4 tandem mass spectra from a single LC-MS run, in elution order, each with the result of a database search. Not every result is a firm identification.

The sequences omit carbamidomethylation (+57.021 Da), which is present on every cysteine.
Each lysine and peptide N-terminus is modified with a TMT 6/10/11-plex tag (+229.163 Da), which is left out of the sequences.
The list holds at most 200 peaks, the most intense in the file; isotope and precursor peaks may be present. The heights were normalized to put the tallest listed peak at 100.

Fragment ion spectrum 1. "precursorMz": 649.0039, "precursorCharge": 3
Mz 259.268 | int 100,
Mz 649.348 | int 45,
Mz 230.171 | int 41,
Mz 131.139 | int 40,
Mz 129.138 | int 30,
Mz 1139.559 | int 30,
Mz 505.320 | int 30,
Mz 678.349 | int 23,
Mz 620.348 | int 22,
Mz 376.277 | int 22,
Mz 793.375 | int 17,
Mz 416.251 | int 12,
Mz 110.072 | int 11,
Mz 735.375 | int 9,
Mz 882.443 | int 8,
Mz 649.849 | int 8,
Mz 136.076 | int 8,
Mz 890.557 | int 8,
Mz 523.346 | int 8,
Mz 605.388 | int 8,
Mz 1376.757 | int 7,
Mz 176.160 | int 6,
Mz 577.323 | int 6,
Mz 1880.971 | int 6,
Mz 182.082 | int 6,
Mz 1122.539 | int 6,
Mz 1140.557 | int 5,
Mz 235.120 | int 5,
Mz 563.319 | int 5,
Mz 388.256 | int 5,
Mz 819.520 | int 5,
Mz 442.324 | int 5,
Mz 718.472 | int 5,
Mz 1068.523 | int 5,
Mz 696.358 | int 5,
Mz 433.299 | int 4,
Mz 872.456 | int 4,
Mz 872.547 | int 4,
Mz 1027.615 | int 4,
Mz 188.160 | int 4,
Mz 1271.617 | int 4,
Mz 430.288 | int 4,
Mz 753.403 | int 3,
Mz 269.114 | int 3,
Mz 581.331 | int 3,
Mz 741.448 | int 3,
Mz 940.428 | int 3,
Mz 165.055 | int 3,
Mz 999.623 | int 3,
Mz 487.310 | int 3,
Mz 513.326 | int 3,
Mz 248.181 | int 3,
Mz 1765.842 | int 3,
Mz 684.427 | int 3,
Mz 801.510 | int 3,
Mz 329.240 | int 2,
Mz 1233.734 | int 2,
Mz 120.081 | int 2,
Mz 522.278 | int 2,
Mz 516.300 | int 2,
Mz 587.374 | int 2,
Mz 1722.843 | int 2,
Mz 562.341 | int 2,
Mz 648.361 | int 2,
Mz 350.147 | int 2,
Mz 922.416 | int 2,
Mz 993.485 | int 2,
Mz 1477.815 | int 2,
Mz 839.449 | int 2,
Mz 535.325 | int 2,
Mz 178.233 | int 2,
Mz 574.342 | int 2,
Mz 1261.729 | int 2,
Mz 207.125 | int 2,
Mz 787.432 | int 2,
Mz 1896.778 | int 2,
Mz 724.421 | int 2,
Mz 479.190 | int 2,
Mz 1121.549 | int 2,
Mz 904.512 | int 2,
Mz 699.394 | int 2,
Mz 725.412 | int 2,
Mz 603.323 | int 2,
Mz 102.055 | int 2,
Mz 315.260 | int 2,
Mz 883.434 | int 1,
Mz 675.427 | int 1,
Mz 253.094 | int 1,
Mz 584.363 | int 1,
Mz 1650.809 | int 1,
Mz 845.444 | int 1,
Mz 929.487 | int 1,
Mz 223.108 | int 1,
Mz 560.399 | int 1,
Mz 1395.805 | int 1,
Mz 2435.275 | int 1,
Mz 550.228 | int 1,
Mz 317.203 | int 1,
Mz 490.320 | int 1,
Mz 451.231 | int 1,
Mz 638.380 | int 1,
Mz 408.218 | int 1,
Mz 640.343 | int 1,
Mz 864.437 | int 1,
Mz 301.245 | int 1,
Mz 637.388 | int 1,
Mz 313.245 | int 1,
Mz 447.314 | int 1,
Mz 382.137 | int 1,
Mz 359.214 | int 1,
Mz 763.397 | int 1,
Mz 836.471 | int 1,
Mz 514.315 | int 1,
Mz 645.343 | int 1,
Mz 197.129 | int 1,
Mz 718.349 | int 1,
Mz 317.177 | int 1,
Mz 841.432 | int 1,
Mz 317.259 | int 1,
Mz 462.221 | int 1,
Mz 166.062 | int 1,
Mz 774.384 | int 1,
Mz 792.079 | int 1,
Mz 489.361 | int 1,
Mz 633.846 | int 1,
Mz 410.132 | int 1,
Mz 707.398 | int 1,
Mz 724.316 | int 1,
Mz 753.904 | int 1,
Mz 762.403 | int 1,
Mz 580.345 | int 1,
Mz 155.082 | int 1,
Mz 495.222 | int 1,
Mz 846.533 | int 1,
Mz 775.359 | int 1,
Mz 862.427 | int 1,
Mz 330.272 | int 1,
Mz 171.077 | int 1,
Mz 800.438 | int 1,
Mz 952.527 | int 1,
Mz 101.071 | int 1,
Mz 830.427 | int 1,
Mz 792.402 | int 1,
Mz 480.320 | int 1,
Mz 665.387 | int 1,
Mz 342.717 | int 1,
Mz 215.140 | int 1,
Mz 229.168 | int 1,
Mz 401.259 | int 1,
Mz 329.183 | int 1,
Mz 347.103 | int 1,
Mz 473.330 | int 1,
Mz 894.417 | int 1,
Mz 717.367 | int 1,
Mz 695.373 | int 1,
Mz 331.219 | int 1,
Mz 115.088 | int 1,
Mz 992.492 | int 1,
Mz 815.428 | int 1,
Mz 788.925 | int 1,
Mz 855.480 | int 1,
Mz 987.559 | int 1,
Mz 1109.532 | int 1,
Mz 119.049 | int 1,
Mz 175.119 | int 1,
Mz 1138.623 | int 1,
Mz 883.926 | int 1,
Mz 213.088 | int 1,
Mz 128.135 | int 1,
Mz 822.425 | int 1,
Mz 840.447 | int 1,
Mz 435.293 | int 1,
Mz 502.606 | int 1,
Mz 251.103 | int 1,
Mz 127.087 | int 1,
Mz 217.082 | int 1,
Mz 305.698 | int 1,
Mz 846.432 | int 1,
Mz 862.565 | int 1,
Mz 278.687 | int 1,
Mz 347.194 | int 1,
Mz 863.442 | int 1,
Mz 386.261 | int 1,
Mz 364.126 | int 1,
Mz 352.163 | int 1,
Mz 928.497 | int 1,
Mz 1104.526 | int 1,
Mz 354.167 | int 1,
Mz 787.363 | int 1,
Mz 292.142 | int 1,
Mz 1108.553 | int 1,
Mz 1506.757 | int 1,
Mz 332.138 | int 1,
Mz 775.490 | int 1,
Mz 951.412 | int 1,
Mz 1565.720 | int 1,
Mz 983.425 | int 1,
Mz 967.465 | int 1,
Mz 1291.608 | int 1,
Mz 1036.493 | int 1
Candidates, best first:
1. SLM[Oxidation]AN[Deamidated]TELDSNFK	0.85
2. something else	0.15
Calculated monoisotopic mass: 1943.9916 Da; Taxon: Bacillus subtilis
Fragment assignments:
102.06: imm E
120.08: imm F
128.14: reporter ion
129.14: reporter ion
131.14: reporter ion
230.17: cleaved tag
317.20: b1
376.28: y1
430.29: b2
513.33: b3-CH4SO
523.35: y2
577.32: b3
584.36: b4-CH4SO
637.39: y3
699.39: b5-CH4SO
707.40: y4-NH3
724.42: y4
800.44: b6-CH4SO
822.43: y5-NH3
839.45: y5
840.45: y5 M+1
846.43: b6-H2O
864.44: b6
929.49: b7-CH4SO
952.53: y6
993.49: b7
1291.61: b10-NH3

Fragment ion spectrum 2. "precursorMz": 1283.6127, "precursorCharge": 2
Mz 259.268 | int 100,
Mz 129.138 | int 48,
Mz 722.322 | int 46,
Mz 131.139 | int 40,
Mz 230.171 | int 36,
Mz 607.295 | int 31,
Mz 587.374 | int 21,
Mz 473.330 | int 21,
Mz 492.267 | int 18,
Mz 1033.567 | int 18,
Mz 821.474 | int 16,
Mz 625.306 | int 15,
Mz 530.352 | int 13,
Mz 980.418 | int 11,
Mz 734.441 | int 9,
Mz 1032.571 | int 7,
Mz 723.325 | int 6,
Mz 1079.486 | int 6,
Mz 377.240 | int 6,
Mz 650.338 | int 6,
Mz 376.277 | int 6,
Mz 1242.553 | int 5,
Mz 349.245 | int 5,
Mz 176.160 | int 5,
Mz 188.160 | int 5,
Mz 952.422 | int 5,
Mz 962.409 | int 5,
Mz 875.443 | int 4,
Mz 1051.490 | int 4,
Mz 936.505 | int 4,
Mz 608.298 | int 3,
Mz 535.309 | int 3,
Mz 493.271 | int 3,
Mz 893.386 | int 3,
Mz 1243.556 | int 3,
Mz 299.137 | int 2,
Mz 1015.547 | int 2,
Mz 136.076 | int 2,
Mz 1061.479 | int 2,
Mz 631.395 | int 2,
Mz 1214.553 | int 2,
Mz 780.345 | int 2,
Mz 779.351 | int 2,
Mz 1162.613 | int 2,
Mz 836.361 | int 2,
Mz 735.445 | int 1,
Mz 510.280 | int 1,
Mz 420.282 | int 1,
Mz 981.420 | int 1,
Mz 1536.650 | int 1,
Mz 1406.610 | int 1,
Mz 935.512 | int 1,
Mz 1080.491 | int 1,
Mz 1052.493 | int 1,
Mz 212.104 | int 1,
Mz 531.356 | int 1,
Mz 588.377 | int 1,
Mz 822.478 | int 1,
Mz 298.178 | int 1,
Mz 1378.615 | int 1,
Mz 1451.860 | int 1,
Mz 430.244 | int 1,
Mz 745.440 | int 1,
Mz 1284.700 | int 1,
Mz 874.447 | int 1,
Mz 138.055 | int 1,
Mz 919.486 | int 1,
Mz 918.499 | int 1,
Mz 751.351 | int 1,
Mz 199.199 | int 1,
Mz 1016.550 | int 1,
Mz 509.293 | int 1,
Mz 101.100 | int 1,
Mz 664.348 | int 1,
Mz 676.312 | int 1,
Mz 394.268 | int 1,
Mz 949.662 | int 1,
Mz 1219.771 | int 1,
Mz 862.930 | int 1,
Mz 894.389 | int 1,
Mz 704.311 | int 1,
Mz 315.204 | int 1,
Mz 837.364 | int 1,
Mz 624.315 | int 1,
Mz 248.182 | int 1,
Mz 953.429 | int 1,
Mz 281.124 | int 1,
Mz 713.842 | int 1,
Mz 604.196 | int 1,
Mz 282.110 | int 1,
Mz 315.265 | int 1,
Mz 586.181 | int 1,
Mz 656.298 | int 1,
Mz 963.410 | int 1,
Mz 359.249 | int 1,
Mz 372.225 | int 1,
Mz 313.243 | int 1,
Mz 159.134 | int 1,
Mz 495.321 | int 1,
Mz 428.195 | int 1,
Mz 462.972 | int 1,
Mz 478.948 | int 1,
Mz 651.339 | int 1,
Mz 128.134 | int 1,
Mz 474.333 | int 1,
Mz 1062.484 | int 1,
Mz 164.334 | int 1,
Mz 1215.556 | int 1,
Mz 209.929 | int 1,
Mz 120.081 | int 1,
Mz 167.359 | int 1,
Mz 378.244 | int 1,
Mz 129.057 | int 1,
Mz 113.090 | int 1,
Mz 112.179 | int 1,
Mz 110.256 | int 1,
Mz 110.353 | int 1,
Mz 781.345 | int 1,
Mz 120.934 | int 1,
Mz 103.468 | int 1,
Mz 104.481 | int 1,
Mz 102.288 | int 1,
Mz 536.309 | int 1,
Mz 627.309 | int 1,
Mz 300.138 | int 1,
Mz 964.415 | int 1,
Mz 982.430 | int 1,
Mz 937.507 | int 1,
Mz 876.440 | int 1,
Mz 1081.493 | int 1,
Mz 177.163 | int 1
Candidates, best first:
1. FDDN[Deamidated]GGGSVYYEPNSFGGPK	0.99
Calculated monoisotopic mass: 2565.2065 Da; Taxon: Bacillus subtilis
Fragment assignments:
120.08: imm F
128.13: reporter ion
129.14: reporter ion
131.14: reporter ion
136.08: imm Y
212.10: internal PN
230.17: cleaved tag
281.12: internal PNS-H2O
299.14: internal PNS
300.14: internal PNS M+1
349.25: a1
359.25: y1-NH3
376.28: y1
377.24: b1
378.24: b1 M+1
473.33: y2
474.33: y2 M+1
492.27: b2
493.27: b2 M+1
530.35: y3
531.36: y3 M+1
587.37: y4
588.38: y4 M+1
607.30: b3
608.30: b3 M+1
704.31: b4-H2O
722.32: b4
723.33: b4 M+1
734.44: y5
735.45: y5 M+1
821.47: y6
822.48: y6 M+1
836.36: b6
837.36: b6 M+1
893.39: b7
894.39: b7 M+1
918.50: y7-NH3
935.51: y7
952.42: a8
953.43: a8 M+1
962.41: b8-H2O
963.41: b8-H2O M+1
964.42: b8-H2O M+2
980.42: b8
981.42: b8 M+1
982.43: b8 M+2
1015.55: y8-NH3
1016.55: y8-NH3 M+1
1032.57: y8
1051.49: a9
1052.49: a9 M+1
1061.48: b9-H2O
1062.48: b9-H2O M+1
1079.49: b9
1080.49: b9 M+1
1081.49: b9 M+2
1214.55: a10
1215.56: a10 M+1
1242.55: b10
1243.56: b10 M+1

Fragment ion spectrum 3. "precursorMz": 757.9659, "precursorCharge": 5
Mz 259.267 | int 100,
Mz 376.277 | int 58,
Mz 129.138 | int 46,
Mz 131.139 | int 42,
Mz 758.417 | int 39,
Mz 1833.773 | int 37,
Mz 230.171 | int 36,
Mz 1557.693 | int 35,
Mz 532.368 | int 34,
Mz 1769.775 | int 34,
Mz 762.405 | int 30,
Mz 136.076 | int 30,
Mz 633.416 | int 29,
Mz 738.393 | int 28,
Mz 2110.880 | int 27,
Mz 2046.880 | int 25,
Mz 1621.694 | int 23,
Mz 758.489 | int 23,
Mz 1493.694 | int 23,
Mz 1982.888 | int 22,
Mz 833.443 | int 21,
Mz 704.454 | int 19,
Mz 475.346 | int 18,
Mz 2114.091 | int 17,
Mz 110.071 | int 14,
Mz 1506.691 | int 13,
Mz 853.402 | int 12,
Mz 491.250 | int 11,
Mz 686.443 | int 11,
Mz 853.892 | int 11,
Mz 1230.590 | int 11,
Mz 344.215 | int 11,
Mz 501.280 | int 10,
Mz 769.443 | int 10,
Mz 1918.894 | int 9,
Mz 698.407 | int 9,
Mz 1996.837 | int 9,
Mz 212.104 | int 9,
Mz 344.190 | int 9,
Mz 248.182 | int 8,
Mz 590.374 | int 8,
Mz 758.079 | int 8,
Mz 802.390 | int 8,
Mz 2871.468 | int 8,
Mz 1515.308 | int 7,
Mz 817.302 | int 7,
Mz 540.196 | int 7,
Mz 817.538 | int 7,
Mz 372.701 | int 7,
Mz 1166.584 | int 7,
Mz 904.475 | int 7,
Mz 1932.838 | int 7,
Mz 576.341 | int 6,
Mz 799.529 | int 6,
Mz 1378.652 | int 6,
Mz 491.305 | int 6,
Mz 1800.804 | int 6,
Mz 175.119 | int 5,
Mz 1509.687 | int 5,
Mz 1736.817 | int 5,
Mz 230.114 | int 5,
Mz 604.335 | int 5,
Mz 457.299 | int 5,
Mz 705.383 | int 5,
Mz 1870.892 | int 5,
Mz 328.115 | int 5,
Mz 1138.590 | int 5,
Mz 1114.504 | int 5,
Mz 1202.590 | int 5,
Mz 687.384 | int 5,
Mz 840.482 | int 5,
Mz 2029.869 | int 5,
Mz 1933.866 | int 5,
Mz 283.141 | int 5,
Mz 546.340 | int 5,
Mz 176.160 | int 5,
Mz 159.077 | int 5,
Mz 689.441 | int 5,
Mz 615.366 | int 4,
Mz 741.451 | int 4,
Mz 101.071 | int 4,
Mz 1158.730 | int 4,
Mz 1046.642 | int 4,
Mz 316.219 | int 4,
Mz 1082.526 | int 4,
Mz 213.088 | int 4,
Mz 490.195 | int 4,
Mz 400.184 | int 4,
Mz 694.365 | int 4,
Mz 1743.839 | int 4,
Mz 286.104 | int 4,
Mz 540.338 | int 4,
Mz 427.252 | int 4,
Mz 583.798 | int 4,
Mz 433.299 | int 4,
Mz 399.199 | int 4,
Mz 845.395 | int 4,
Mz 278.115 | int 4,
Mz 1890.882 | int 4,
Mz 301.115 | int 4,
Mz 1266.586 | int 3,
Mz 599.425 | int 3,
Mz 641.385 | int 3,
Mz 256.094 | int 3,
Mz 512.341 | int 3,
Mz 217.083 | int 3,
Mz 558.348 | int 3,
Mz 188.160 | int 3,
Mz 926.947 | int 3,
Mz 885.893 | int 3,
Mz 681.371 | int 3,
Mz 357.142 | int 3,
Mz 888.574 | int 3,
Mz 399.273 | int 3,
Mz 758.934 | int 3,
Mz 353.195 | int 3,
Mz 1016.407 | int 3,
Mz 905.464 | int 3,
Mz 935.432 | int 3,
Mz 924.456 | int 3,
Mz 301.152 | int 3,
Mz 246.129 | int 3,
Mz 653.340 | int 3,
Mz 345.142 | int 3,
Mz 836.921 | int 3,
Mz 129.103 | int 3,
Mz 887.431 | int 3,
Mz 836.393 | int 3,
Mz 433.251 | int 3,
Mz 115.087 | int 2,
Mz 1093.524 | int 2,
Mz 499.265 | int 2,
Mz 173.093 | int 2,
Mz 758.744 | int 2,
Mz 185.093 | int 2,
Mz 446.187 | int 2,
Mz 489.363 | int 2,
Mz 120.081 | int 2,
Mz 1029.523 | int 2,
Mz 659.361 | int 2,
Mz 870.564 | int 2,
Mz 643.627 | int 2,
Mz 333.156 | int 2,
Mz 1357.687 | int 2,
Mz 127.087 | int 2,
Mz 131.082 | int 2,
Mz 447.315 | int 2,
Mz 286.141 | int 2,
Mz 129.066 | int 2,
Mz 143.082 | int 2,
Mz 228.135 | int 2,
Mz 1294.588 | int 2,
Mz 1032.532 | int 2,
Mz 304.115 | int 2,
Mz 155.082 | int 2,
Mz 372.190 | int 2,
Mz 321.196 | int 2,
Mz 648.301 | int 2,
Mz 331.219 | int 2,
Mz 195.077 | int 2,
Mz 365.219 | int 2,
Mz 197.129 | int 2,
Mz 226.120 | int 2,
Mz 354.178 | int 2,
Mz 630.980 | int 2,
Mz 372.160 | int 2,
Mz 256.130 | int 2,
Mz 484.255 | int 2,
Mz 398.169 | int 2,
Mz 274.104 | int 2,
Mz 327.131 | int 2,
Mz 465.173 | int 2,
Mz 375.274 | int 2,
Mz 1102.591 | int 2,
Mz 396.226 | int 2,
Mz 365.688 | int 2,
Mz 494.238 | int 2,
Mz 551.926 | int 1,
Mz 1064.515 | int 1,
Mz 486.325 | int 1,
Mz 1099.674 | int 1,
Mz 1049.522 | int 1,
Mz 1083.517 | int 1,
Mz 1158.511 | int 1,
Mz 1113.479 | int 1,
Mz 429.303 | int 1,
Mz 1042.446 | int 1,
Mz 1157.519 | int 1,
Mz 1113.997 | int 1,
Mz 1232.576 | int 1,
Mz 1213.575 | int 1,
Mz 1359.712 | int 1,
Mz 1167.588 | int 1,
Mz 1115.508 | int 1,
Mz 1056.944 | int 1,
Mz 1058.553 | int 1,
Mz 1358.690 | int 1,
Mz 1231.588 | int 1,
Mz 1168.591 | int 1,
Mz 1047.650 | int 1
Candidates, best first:
1. NLTGM[Oxidation]M[Dioxidation]MTHPDDPDYNITDSAAAGTALATGVK	0.20
2. NLTGM[Oxidation]MM[Dioxidation]THPDDPDYNITDSAAAGTALATGVK	0.15
3. something else	0.65
Too few site-determining ions to place the modification firmly.
Fragment assignments (first sequence):
110.07: imm H
129.14: reporter ion
131.14: reporter ion
136.08: imm Y
212.10: internal SAA-H2O
230.11: internal SAA
230.17: cleaved tag
256.09: internal DSA-H2O
274.10: internal DSA
286.10: internal TDS-H2O
301.15: internal SAAA
304.12: internal TDS
316.22: a1
328.12: internal PDD
344.22: b1
345.14: internal DSAA
376.28: y1
429.30: a2
457.30: b2
465.17: internal HPDD
475.35: y2
490.20: internal PDYN
532.37: y3
540.20: internal PDDPD
540.34: b3-H2O
558.35: b3
615.37: b4
633.42: y4
686.44: y5-H2O
698.41: b5-CH4SO
704.45: y5
762.41: b5
799.53: y6-H2O
817.54: y6
870.56: y7-H2O
888.57: y7
1046.64: y9
1047.65: y9 M+1
1093.52: b8-CH4SO
1099.67: y10-H2O
1157.52: b8
1230.59: b9-CH4SO
1231.59: b9-CH4SO M+1
1266.59: a9
1294.59: b9
1557.69: b12-CH4SO
1621.69: b12
1769.78: b14-CH4SO
1833.77: b14
1932.84: b15-CH4SO
1996.84: b15
2046.88: b16-CH4SO
2110.88: b16

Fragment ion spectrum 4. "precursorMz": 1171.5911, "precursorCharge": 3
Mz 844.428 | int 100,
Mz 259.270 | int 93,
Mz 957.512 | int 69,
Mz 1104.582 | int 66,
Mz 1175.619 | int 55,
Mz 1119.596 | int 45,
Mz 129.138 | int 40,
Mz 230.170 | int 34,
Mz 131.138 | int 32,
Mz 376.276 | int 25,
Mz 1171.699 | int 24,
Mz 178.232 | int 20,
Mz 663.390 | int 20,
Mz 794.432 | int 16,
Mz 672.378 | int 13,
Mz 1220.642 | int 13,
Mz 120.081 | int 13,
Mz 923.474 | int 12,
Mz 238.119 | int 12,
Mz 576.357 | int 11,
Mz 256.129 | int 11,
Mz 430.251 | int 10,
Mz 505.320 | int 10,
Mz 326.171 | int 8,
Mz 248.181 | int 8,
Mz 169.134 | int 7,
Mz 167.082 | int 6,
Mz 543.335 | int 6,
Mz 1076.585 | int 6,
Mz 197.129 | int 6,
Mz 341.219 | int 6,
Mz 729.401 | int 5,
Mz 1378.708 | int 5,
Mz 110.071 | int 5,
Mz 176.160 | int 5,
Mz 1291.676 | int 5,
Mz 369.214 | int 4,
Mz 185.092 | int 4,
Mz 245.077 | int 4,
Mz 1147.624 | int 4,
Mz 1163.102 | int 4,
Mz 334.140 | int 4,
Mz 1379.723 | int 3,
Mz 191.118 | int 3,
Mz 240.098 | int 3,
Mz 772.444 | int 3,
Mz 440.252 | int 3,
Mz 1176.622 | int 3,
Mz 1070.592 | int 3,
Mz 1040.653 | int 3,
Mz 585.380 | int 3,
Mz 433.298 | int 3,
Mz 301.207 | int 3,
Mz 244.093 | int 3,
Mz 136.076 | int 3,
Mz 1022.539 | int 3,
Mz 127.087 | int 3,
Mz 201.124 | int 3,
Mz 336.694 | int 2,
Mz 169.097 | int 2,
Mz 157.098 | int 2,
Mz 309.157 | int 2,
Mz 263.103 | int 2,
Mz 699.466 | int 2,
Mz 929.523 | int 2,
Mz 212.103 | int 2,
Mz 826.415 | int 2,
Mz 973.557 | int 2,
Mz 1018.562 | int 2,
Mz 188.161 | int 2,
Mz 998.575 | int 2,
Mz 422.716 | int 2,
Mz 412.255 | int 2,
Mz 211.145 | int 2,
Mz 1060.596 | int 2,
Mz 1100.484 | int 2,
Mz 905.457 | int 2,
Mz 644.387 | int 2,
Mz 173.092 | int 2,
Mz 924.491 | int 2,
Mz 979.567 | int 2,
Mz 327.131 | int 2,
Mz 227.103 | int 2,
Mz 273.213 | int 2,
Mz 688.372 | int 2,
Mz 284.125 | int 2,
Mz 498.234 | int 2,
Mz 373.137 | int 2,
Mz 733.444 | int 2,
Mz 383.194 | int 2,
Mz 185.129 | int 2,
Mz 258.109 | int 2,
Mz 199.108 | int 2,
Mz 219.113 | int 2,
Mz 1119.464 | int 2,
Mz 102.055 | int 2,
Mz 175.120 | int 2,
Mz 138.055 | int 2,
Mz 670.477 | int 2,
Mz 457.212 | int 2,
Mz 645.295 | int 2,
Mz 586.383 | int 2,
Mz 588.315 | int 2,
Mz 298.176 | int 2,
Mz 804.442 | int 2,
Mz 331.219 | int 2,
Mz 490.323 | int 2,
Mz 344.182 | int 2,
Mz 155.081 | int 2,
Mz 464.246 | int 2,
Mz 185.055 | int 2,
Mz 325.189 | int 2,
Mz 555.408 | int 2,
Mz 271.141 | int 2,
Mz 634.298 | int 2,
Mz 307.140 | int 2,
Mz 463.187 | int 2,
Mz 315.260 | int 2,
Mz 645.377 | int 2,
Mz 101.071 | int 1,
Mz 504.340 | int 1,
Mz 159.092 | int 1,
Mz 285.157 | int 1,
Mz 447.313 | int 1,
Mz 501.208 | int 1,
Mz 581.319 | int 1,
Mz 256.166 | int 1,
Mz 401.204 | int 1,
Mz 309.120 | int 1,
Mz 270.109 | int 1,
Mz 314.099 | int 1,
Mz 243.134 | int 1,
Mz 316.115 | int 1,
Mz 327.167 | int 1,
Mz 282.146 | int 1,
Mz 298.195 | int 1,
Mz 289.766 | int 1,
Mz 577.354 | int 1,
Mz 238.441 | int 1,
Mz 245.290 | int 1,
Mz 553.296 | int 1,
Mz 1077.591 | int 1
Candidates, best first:
1. AELEGDIFAPSAIAFDEQSATPVEMSAEK with an M+1 precursor	0.98
Calculated monoisotopic mass: 3510.7482 Da; Taxon: Bacillus subtilis
Fragment assignments:
101.07: imm Q
102.06: imm E
120.08: imm F
129.14: reporter ion
131.14: reporter ion
155.08: internal AT-H2O
157.10: internal PS-CO
167.08: internal PS-H2O
169.10: internal AP
169.13: internal PV-CO
173.09: internal AT
185.09: internal PS
185.13: internal AI
191.12: internal FA-CO
197.13: internal PV
199.11: internal TP
219.11: internal FA
230.17: cleaved tag
238.12: internal APS-H2O
240.10: internal EQ-H2O
243.13: internal EL
245.08: internal DE
256.13: internal APS
256.17: internal AIA
258.11: internal EQ
263.10: internal FD
273.21: a1
298.18: internal TPV
301.21: b1
326.17: internal PVE
327.17: internal APSA
334.14: internal AFD
369.21: internal PSAI
373.14: internal DEQ
376.28: y1
430.25: b2
440.25: internal PSAIA
457.21: internal PVEM
463.19: internal AFDE
505.32: y2
543.34: b3
576.36: y3
644.39: a4
645.38: y4-H2O
663.39: y4
672.38: b4
729.40: b5
794.43: y5
826.42: b6-H2O
844.43: b6
905.46: y6-H2O
923.47: y6
929.52: a7
957.51: b7
1022.54: y7
1076.59: a8
1077.59: a8 M+1
1104.58: b8
1119.60: y8
1147.62: a9
1175.62: b9
1176.62: b9 M+1
1220.64: y9
1291.68: y10
1378.71: y11
1379.72: y11 M+1

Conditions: The sample comes from Bacillus subtilis PY79. Sample details: strain: PY79; material: mature spores; extract: high pH reversed-phase peptide fraction; fraction: 3. Peptides were produced with trypsin as the protease. The spectra were recorded on Orbitrap Fusion.